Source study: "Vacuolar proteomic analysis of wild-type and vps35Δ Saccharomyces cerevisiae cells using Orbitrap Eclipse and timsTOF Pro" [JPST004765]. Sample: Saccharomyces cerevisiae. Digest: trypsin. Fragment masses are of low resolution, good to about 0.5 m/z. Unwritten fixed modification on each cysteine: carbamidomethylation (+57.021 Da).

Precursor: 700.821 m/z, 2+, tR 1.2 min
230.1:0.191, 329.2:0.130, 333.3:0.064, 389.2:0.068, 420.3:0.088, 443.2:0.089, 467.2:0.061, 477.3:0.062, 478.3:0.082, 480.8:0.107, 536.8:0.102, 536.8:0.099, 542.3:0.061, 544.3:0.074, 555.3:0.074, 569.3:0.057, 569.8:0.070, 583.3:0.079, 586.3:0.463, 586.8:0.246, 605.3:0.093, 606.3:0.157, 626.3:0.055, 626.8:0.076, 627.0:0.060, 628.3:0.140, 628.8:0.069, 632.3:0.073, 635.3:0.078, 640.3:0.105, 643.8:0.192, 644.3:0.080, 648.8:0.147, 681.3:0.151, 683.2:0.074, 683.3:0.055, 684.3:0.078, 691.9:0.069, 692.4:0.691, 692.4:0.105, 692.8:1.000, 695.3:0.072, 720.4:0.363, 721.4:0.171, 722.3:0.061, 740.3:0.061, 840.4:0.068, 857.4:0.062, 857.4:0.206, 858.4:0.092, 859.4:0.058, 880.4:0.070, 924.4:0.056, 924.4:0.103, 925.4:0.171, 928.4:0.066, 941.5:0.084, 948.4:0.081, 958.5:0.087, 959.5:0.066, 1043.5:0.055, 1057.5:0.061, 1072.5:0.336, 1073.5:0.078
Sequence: NDVNTHNEGSSVK
Conf.: 99%
PTMs: none | Molecular formula: C55H89N19O24 | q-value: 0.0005 | Species: Saccharomyces cerevisiae | Specificity: one end was not made by the enzyme
Marked peaks:
b2: 230.1
b3: 329.2
y3: 333.3
y4: 420.3
b4: 443.2
y5: 477.3
y10++: 536.8
b5: 544.3
y11++: 586.3
y6: 606.3
y12++: 643.8
b6: 681.3
p-H2O++: 691.9
y7: 720.4
y7 isotope: 721.4
y8-NH3: 840.4
y8: 857.4
y8 isotope: 858.4
b8: 924.4
y9-NH3: 941.5
y9: 958.5
y9 isotope: 959.5
y10: 1072.5
y10 isotope: 1073.5